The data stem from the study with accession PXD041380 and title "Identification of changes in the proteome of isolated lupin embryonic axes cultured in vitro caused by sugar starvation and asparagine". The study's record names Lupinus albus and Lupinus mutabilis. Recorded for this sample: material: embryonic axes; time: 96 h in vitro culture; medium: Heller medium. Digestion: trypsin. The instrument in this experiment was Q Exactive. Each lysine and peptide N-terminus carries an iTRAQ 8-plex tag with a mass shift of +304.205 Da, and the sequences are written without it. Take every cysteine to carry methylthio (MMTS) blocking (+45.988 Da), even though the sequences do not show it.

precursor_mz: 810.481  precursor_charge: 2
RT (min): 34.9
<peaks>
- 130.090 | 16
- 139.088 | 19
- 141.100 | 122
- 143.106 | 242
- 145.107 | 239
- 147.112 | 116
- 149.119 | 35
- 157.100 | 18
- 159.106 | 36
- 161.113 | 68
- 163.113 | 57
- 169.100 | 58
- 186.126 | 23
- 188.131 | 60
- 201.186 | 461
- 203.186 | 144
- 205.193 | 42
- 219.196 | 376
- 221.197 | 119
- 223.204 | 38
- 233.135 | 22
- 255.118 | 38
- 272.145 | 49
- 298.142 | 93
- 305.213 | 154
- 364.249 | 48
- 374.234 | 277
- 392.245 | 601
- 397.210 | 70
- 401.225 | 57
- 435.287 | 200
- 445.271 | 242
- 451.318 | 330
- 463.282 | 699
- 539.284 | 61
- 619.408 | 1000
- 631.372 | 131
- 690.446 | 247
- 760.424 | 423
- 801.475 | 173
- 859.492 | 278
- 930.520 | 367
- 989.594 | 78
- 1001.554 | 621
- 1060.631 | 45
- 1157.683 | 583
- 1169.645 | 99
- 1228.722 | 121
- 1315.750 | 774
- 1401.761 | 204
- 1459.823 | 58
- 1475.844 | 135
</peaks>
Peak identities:
ion	m/z
internal PAE	298.142
whole tag	305.213
a1+	364.249
b1+	392.245
internal PAEV	397.210
a2+	435.287
b2-H2O+	445.271
y1+	451.318
b2+	463.282
internal PAEVAA	539.284
y3+	619.408
b4+	631.372
y4+	690.446
p-H2O++	801.475
b7+	930.520
y7+	989.594
b8+	1001.554
y8+	1060.631
y9+	1157.683
b10+	1169.645
y10+	1228.722
Plausible peptides:
1) SAPAEVAAPAK (99%)
Modified residues: only the fixed ones | Monoisotopic mass: 1618.9504 Da | Intensity explained: 56% | Cleavages seen: 7 of 10 | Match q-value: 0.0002 | Protein match: Putative translation elongation factor EF1B/ribosomal protein S6 (Lalb_Chr04g0249441, A0A6A5M4M9) | Position in protein: 82-92 | Measured neutral mass: 1618.947 Da | Order not shown by the fragments: E5-A7, P9-A10